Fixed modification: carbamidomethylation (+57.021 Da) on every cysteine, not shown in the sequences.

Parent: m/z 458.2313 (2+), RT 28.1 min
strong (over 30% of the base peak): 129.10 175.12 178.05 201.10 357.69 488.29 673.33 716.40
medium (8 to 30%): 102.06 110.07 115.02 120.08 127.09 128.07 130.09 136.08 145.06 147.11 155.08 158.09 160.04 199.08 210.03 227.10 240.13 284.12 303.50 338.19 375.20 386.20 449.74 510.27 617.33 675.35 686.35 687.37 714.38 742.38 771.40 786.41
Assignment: SGGPELAER - very high
Elemental formula: C37H62N12O15
Precursor error: +2.5 ppm
Intensity explained: 32%
Cleavages seen: 6 of 8
Measured neutral mass: 914.448 Da
Order taken from the database: S1-G2, A7-E8
Ions assigned: y1 (175.12), y6^2 (357.69), y4 (488.29), y3 (375.20), imm E (102.06), y5 (617.33), b2 (145.06), y6 (714.38), y7^2 (386.20), int. GPE (284.12), y7 (771.40), y1-NH3 (158.09)

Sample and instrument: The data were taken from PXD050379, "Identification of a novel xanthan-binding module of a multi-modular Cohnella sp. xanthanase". Sampled organism(s): Cohnella sp. Enzyme used for proteolysis: trypsin. For these measurements the instrument was Q Exactive HF and fragmentation was done by HCD.